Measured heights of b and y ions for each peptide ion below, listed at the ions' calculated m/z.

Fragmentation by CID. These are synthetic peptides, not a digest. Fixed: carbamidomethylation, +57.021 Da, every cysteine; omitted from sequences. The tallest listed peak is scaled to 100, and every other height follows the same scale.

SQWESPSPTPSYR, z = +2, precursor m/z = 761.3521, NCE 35
MZ: 1347.5852 intensity: 3 ann: b12 | MZ: 1306.6062 intensity: 18 ann: y11 | MZ: 1184.5219 intensity: 2 ann: b11 | MZ: 1120.5270 intensity: 20 ann: y10
MZ: 1097.4899 intensity: 1 ann: b10 | MZ: 1000.4371 intensity: 25 ann: b9 | MZ: 991.4843 intensity: 57 ann: y9 | MZ: 904.4523 intensity: 100 ann: y8
MZ: 899.3893 intensity: 1 ann: b8 | MZ: 807.3995 intensity: 8 ann: y7 | MZ: 802.3366 intensity: 11 ann: b7 | MZ: 720.3675 intensity: 26 ann: y6
MZ: 717.8361 intensity: 1 ann: y12 2+ | MZ: 715.3046 intensity: 3 ann: b6 | MZ: 653.8068 intensity: 46 ann: y11 2+ | MZ: 623.3148 intensity: 2 ann: y5
MZ: 618.2518 intensity: 27 ann: b5 | MZ: 560.7671 intensity: 1 ann: y10 2+ | MZ: 531.2198 intensity: 18 ann: b4 | MZ: 522.2671 intensity: 40 ann: y4
MZ: 496.2458 intensity: 3 ann: y9 2+ | MZ: 452.7298 intensity: 1 ann: y8 2+ | MZ: 425.2143 intensity: 1 ann: y3 | MZ: 404.2034 intensity: 2 ann: y7 2+
MZ: 402.1772 intensity: 9 ann: b3 | MZ: 338.1823 intensity: 2 ann: y2 | MZ: 216.0979 intensity: 1 ann: b2

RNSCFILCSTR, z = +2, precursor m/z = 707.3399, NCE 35
MZ: 1257.5714 intensity: 62 ann: y10 | MZ: 1239.5609 intensity: 56 ann: b10 | MZ: 1143.5286 intensity: 28 ann: y9 | MZ: 1138.5132 intensity: 100 ann: b9
MZ: 1056.4965 intensity: 17 ann: y8 | MZ: 1051.4812 intensity: 34 ann: b8 | MZ: 896.4658 intensity: 15 ann: y7 | MZ: 891.4506 intensity: 95 ann: b7
MZ: 778.3665 intensity: 62 ann: b6 | MZ: 749.3975 intensity: 15 ann: y6 | MZ: 665.2824 intensity: 48 ann: b5 | MZ: 636.3134 intensity: 45 ann: y5
MZ: 629.2894 intensity: 25 ann: y10 2+ | MZ: 620.2841 intensity: 38 ann: b10 2+ | MZ: 572.2679 intensity: 12 ann: y9 2+ | MZ: 569.7603 intensity: 20 ann: b9 2+
MZ: 526.2442 intensity: 42 ann: b8 2+ | MZ: 523.2293 intensity: 33 ann: y4 | MZ: 518.2140 intensity: 19 ann: b4 | MZ: 446.2289 intensity: 11 ann: b7 2+
MZ: 375.2024 intensity: 12 ann: y6 2+ | MZ: 363.1987 intensity: 22 ann: y3 | MZ: 358.1833 intensity: 8 ann: b3 | MZ: 333.1448 intensity: 12 ann: b5 2+
MZ: 318.6603 intensity: 1 ann: y5 2+ | MZ: 276.1666 intensity: 40 ann: y2 | MZ: 271.1513 intensity: 3 ann: b2

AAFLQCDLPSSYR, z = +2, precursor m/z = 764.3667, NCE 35
MZ: 1385.6519 intensity: 1 ann: y11 | MZ: 1353.6144 intensity: 3 ann: b12 | MZ: 1238.5834 intensity: 5 ann: y10 | MZ: 1190.5510 intensity: 3 ann: b11
MZ: 1125.4994 intensity: 26 ann: y9 | MZ: 1103.5190 intensity: 3 ann: b10 | MZ: 1016.4870 intensity: 3 ann: b9 | MZ: 997.4407 intensity: 40 ann: y8
MZ: 919.4342 intensity: 53 ann: b8 | MZ: 837.4101 intensity: 17 ann: y7 | MZ: 806.3502 intensity: 9 ann: b7 | MZ: 728.8481 intensity: 2 ann: y12 2+
MZ: 722.3832 intensity: 10 ann: y6 | MZ: 693.3295 intensity: 22 ann: y11 2+ | MZ: 691.3232 intensity: 8 ann: b6 | MZ: 619.7953 intensity: 13 ann: y10 2+
MZ: 609.2991 intensity: 100 ann: y5 | MZ: 563.2533 intensity: 5 ann: y9 2+ | MZ: 531.2925 intensity: 9 ann: b5 | MZ: 512.2463 intensity: 3 ann: y4
MZ: 499.2240 intensity: 1 ann: y8 2+ | MZ: 425.2143 intensity: 4 ann: y3 | MZ: 419.2087 intensity: 1 ann: y7 2+ | MZ: 403.2340 intensity: 8 ann: b4
MZ: 338.1823 intensity: 5 ann: y2 | MZ: 290.1499 intensity: 7 ann: b3

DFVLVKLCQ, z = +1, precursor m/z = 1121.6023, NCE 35
MZ: 1006.5754 intensity: 27 ann: y8 | MZ: 975.5332 intensity: 65 ann: b8 | MZ: 859.5070 intensity: 6 ann: y7 | MZ: 815.5026 intensity: 100 ann: b7
MZ: 760.4386 intensity: 15 ann: y6 | MZ: 702.4185 intensity: 7 ann: b6 | MZ: 647.3545 intensity: 19 ann: y5 | MZ: 574.3235 intensity: 39 ann: b5
MZ: 548.2861 intensity: 42 ann: y4 | MZ: 475.2551 intensity: 33 ann: b4 | MZ: 420.1911 intensity: 2 ann: y3 | MZ: 362.1711 intensity: 20 ann: b3

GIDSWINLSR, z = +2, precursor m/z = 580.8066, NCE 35
MZ: 990.5003 intensity: 28 ann: y8 | MZ: 986.4942 intensity: 14 ann: b9 | MZ: 899.4622 intensity: 18 ann: b8 | MZ: 875.4734 intensity: 16 ann: y7
MZ: 788.4413 intensity: 51 ann: y6 | MZ: 786.3781 intensity: 8 ann: b7 | MZ: 672.3351 intensity: 47 ann: b6 | MZ: 602.3621 intensity: 100 ann: y5
MZ: 559.2511 intensity: 72 ann: b5 | MZ: 495.7538 intensity: 13 ann: y8 2+ | MZ: 489.2780 intensity: 78 ann: y4 | MZ: 438.2403 intensity: 2 ann: y7 2+
MZ: 394.7243 intensity: 1 ann: y6 2+ | MZ: 375.2350 intensity: 15 ann: y3 | MZ: 373.1718 intensity: 19 ann: b4 | MZ: 286.1397 intensity: 5 ann: b3
MZ: 262.1510 intensity: 28 ann: y2 | MZ: 175.1190 intensity: 13 ann: y1 | MZ: 171.1128 intensity: 3 ann: b2

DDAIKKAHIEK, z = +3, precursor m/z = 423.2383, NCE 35
MZ: 1152.6736 intensity: 1 ann: y10 | MZ: 1037.6466 intensity: 1 ann: y9 | MZ: 992.5524 intensity: 1 ann: b9 | MZ: 966.6095 intensity: 1 ann: y8
MZ: 879.4683 intensity: 1 ann: b8 | MZ: 853.5254 intensity: 2 ann: y7 | MZ: 742.4094 intensity: 2 ann: b7 | MZ: 725.4304 intensity: 19 ann: y6
MZ: 671.3723 intensity: 4 ann: b6 | MZ: 597.3355 intensity: 15 ann: y5 | MZ: 576.8404 intensity: 9 ann: y10 2+ | MZ: 561.3011 intensity: 79 ann: b10 2+
MZ: 543.2773 intensity: 6 ann: b5 | MZ: 526.2984 intensity: 16 ann: y4 | MZ: 519.3269 intensity: 100 ann: y9 2+ | MZ: 496.7798 intensity: 10 ann: b9 2+
MZ: 483.8084 intensity: 61 ann: y8 2+ | MZ: 440.2378 intensity: 22 ann: b8 2+ | MZ: 427.2664 intensity: 11 ann: y7 2+ | MZ: 415.1823 intensity: 30 ann: b4
MZ: 389.2395 intensity: 21 ann: y3 | MZ: 363.2189 intensity: 15 ann: y6 2+ | MZ: 336.1898 intensity: 5 ann: b6 2+ | MZ: 302.0983 intensity: 29 ann: b3
MZ: 299.1714 intensity: 14 ann: y5 2+ | MZ: 276.1554 intensity: 6 ann: y2 | MZ: 272.1423 intensity: 1 ann: b5 2+ | MZ: 263.6528 intensity: 10 ann: y4 2+
MZ: 231.0612 intensity: 29 ann: b2 | MZ: 195.1234 intensity: 2 ann: y3 2+ | MZ: 147.1128 intensity: 16 ann: y1 | MZ: 138.5813 intensity: 1 ann: y2 2+

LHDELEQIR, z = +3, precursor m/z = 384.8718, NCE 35
MZ: 865.4050 intensity: 1 ann: b7 | MZ: 787.4308 intensity: 1 ann: y6 | MZ: 737.3464 intensity: 8 ann: b6 | MZ: 658.3882 intensity: 1 ann: y5
MZ: 608.3038 intensity: 30 ann: b5 | MZ: 545.3042 intensity: 22 ann: y4 | MZ: 495.2198 intensity: 25 ann: b4 | MZ: 489.7482 intensity: 3 ann: b8 2+
MZ: 451.7325 intensity: 1 ann: y7 2+ | MZ: 433.2061 intensity: 27 ann: b7 2+ | MZ: 416.2616 intensity: 100 ann: y3 | MZ: 394.2191 intensity: 1 ann: y6 2+
MZ: 369.1768 intensity: 86 ann: b6 2+ | MZ: 366.1772 intensity: 3 ann: b3 | MZ: 329.6978 intensity: 3 ann: y5 2+ | MZ: 304.6556 intensity: 25 ann: b5 2+
MZ: 288.2030 intensity: 29 ann: y2 | MZ: 273.1557 intensity: 10 ann: y4 2+ | MZ: 251.1503 intensity: 1 ann: b2 | MZ: 248.1135 intensity: 1 ann: b4 2+
MZ: 208.6344 intensity: 9 ann: y3 2+ | MZ: 175.1190 intensity: 12 ann: y1 | MZ: 144.6051 intensity: 1 ann: y2 2+ | MZ: 126.0788 intensity: 1 ann: b2 2+

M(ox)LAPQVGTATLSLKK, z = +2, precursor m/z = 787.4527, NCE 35
MZ: 1427.7926 intensity: 11 ann: b14 | MZ: 1426.8628 intensity: 1 ann: y14 | MZ: 1313.7787 intensity: 7 ann: y13 | MZ: 1299.6978 intensity: 15 ann: b13
MZ: 1242.7416 intensity: 100 ann: y12 | MZ: 1186.6136 intensity: 1 ann: b12 | MZ: 1145.6888 intensity: 2 ann: y11 | MZ: 1099.5817 intensity: 2 ann: b11
MZ: 1017.6302 intensity: 11 ann: y10 | MZ: 986.4976 intensity: 1 ann: b10 | MZ: 918.5618 intensity: 29 ann: y9 | MZ: 885.4499 intensity: 2 ann: b9
MZ: 861.5404 intensity: 4 ann: y8 | MZ: 814.4128 intensity: 1 ann: b8 | MZ: 760.4927 intensity: 8 ann: y7 | MZ: 714.4000 intensity: 2 ann: b14 2+
MZ: 713.3651 intensity: 29 ann: b7 | MZ: 689.4556 intensity: 5 ann: y6 | MZ: 657.3930 intensity: 28 ann: y13 2+ | MZ: 656.3436 intensity: 9 ann: b6
MZ: 621.8745 intensity: 1 ann: y12 2+ | MZ: 588.4079 intensity: 3 ann: y5 | MZ: 573.3481 intensity: 1 ann: y11 2+ | MZ: 557.2752 intensity: 5 ann: b5
MZ: 475.3239 intensity: 6 ann: y4 | MZ: 431.2738 intensity: 1 ann: y8 2+ | MZ: 429.2166 intensity: 1 ann: b4 | MZ: 388.2918 intensity: 5 ann: y3
MZ: 332.1638 intensity: 27 ann: b3 | MZ: 275.2078 intensity: 2 ann: y2 | MZ: 261.1267 intensity: 17 ann: b2

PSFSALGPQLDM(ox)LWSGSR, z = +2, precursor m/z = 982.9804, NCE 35
MZ: 1867.9008 intensity: 1 ann: y17 | MZ: 1790.8418 intensity: 1 ann: b17 | MZ: 1780.8687 intensity: 1 ann: y16 | MZ: 1703.8098 intensity: 1 ann: b16
MZ: 1646.7883 intensity: 1 ann: b15 | MZ: 1633.8003 intensity: 4 ann: y15 | MZ: 1559.7562 intensity: 6 ann: b14 | MZ: 1546.7682 intensity: 6 ann: y14
MZ: 1475.7311 intensity: 25 ann: y13 | MZ: 1373.6770 intensity: 4 ann: b13 | MZ: 1362.6471 intensity: 100 ann: y12 | MZ: 1305.6256 intensity: 67 ann: y11
MZ: 1260.5929 intensity: 1 ann: b12 | MZ: 1208.5729 intensity: 2 ann: y10 | MZ: 1113.5575 intensity: 11 ann: b11 | MZ: 1080.5143 intensity: 9 ann: y9
MZ: 998.5306 intensity: 4 ann: b10 | MZ: 967.4302 intensity: 14 ann: y8 | MZ: 934.4540 intensity: 1 ann: y17 2+ | MZ: 890.9380 intensity: 3 ann: y16 2+
MZ: 885.4465 intensity: 4 ann: b9 | MZ: 852.4033 intensity: 14 ann: y7 | MZ: 817.4037 intensity: 2 ann: y15 2+ | MZ: 773.8878 intensity: 1 ann: y14 2+
MZ: 757.3879 intensity: 1 ann: b8 | MZ: 738.3692 intensity: 3 ann: y13 2+ | MZ: 705.3679 intensity: 6 ann: y6 | MZ: 681.8271 intensity: 2 ann: y12 2+
MZ: 660.3351 intensity: 7 ann: b7 | MZ: 653.3165 intensity: 3 ann: y11 2+ | MZ: 603.3137 intensity: 15 ann: b6 | MZ: 592.2838 intensity: 10 ann: y5
MZ: 490.2296 intensity: 6 ann: b5 | MZ: 419.1925 intensity: 3 ann: b4 | MZ: 406.2045 intensity: 10 ann: y4 | MZ: 332.1605 intensity: 1 ann: b3
MZ: 319.1725 intensity: 2 ann: y3

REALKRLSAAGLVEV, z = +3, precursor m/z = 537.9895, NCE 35
MZ: 1025.6215 intensity: 1 ann: b9 | MZ: 858.4931 intensity: 1 ann: y9 | MZ: 747.9412 intensity: 100 ann: b14 2+ | MZ: 745.4091 intensity: 1 ann: y8
MZ: 728.4301 intensity: 1 ann: y14 2+ | MZ: 683.4199 intensity: 88 ann: b13 2+ | MZ: 663.9088 intensity: 1 ann: y13 2+ | MZ: 658.3770 intensity: 1 ann: y7
MZ: 633.8857 intensity: 32 ann: b12 2+ | MZ: 598.3671 intensity: 1 ann: b5 | MZ: 587.3399 intensity: 1 ann: y6 | MZ: 577.3436 intensity: 3 ann: b11 2+
MZ: 571.8482 intensity: 1 ann: y11 2+ | MZ: 548.8329 intensity: 3 ann: b10 2+ | MZ: 516.3028 intensity: 1 ann: y5 | MZ: 513.3143 intensity: 2 ann: b9 2+
MZ: 507.8008 intensity: 1 ann: y10 2+ | MZ: 477.7958 intensity: 1 ann: b8 2+ | MZ: 470.2722 intensity: 1 ann: b4 | MZ: 434.2798 intensity: 1 ann: b7 2+
MZ: 377.7378 intensity: 1 ann: b6 2+ | MZ: 357.1881 intensity: 1 ann: b3 | MZ: 346.1973 intensity: 2 ann: y3 | MZ: 286.1510 intensity: 1 ann: b2
MZ: 247.1288 intensity: 6 ann: y2

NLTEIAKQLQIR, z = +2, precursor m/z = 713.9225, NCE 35
MZ: 1312.7947 intensity: 1 ann: y11 | MZ: 1252.7260 intensity: 6 ann: b11 | MZ: 1199.7107 intensity: 25 ann: y10 | MZ: 1139.6418 intensity: 5 ann: b10
MZ: 1098.6630 intensity: 29 ann: y9 | MZ: 1011.5833 intensity: 6 ann: b9 | MZ: 969.6204 intensity: 44 ann: y8 | MZ: 898.4993 intensity: 11 ann: b8
MZ: 856.5363 intensity: 100 ann: y7 | MZ: 785.4992 intensity: 65 ann: y6 | MZ: 770.4407 intensity: 3 ann: b7 | MZ: 657.4042 intensity: 84 ann: y5
MZ: 642.3457 intensity: 9 ann: b6 | MZ: 600.3589 intensity: 78 ann: y10 2+ | MZ: 571.3086 intensity: 10 ann: b5 | MZ: 570.3246 intensity: 1 ann: b10 2+
MZ: 549.8351 intensity: 11 ann: y9 2+ | MZ: 529.3456 intensity: 32 ann: y4 | MZ: 506.2953 intensity: 1 ann: b9 2+ | MZ: 485.3138 intensity: 9 ann: y8 2+
MZ: 458.2245 intensity: 12 ann: b4 | MZ: 428.7718 intensity: 2 ann: y7 2+ | MZ: 416.2616 intensity: 13 ann: y3 | MZ: 393.2532 intensity: 2 ann: y6 2+
MZ: 329.1819 intensity: 5 ann: b3 | MZ: 288.2030 intensity: 6 ann: y2 | MZ: 228.1343 intensity: 9 ann: b2

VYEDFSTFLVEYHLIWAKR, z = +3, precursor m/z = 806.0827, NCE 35
MZ: 1856.9105 intensity: 1 ann: b15 | MZ: 1743.8264 intensity: 1 ann: b14 | MZ: 1675.9319 intensity: 1 ann: y13 | MZ: 1630.7424 intensity: 1 ann: b13
MZ: 1574.8842 intensity: 1 ann: y12 | MZ: 1493.6835 intensity: 1 ann: b12 | MZ: 1427.8158 intensity: 1 ann: y11 | MZ: 1330.6201 intensity: 1 ann: b11
MZ: 1314.7317 intensity: 1 ann: y10 | MZ: 1215.6633 intensity: 1 ann: y9 | MZ: 1201.5775 intensity: 1 ann: b10 | MZ: 1121.5646 intensity: 1 ann: b18 2+
MZ: 1102.5092 intensity: 1 ann: b9 | MZ: 1086.6207 intensity: 2 ann: y8 | MZ: 1057.5171 intensity: 1 ann: b17 2+ | MZ: 1021.9985 intensity: 2 ann: b16 2+
MZ: 1013.0333 intensity: 100 ann: y16 2+ | MZ: 989.4251 intensity: 2 ann: b8 | MZ: 955.5198 intensity: 47 ann: y15 2+ | MZ: 923.5574 intensity: 2 ann: y7
MZ: 881.9856 intensity: 70 ann: y14 2+ | MZ: 872.4169 intensity: 2 ann: b14 2+ | MZ: 842.3567 intensity: 1 ann: b7 | MZ: 838.4696 intensity: 26 ann: y13 2+
MZ: 815.8748 intensity: 1 ann: b13 2+ | MZ: 787.9457 intensity: 13 ann: y12 2+ | MZ: 786.4985 intensity: 3 ann: y6 | MZ: 741.3090 intensity: 4 ann: b6
MZ: 714.4115 intensity: 14 ann: y11 2+ | MZ: 673.4144 intensity: 2 ann: y5 | MZ: 657.8695 intensity: 6 ann: y10 2+ | MZ: 654.2770 intensity: 7 ann: b5
MZ: 608.3353 intensity: 7 ann: y9 2+ | MZ: 560.3303 intensity: 4 ann: y4 | MZ: 543.8140 intensity: 3 ann: y8 2+ | MZ: 507.2086 intensity: 5 ann: b4
MZ: 462.2823 intensity: 1 ann: y7 2+ | MZ: 392.1816 intensity: 5 ann: b3 | MZ: 374.2510 intensity: 1 ann: y3 | MZ: 337.2108 intensity: 1 ann: y5 2+
MZ: 303.2139 intensity: 1 ann: y2 | MZ: 263.1390 intensity: 12 ann: b2

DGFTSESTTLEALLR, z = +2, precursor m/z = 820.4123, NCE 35
MZ: 1467.7689 intensity: 1 ann: y13 | MZ: 1465.7057 intensity: 11 ann: b14 | MZ: 1352.6216 intensity: 23 ann: b13 | MZ: 1320.7006 intensity: 27 ann: y12
MZ: 1239.5376 intensity: 16 ann: b12 | MZ: 1219.6528 intensity: 50 ann: y11 | MZ: 1168.5005 intensity: 20 ann: b11 | MZ: 1132.6208 intensity: 44 ann: y10
MZ: 1039.4579 intensity: 14 ann: b10 | MZ: 1003.5782 intensity: 100 ann: y9 | MZ: 926.3738 intensity: 9 ann: b9 | MZ: 916.5462 intensity: 40 ann: y8
MZ: 825.3261 intensity: 1 ann: b8 | MZ: 815.4985 intensity: 13 ann: y7 | MZ: 734.3881 intensity: 14 ann: y13 2+ | MZ: 724.2784 intensity: 14 ann: b7
MZ: 714.4509 intensity: 39 ann: y6 | MZ: 660.8539 intensity: 16 ann: y12 2+ | MZ: 637.2464 intensity: 17 ann: b6 | MZ: 610.3301 intensity: 2 ann: y11 2+
MZ: 601.3668 intensity: 80 ann: y5 | MZ: 566.8140 intensity: 2 ann: y10 2+ | MZ: 508.2038 intensity: 8 ann: b5 | MZ: 502.2928 intensity: 1 ann: y9 2+
MZ: 472.3242 intensity: 45 ann: y4 | MZ: 421.1718 intensity: 14 ann: b4 | MZ: 408.2529 intensity: 1 ann: y7 2+ | MZ: 401.2871 intensity: 21 ann: y3
MZ: 320.1241 intensity: 10 ann: b3 | MZ: 288.2030 intensity: 24 ann: y2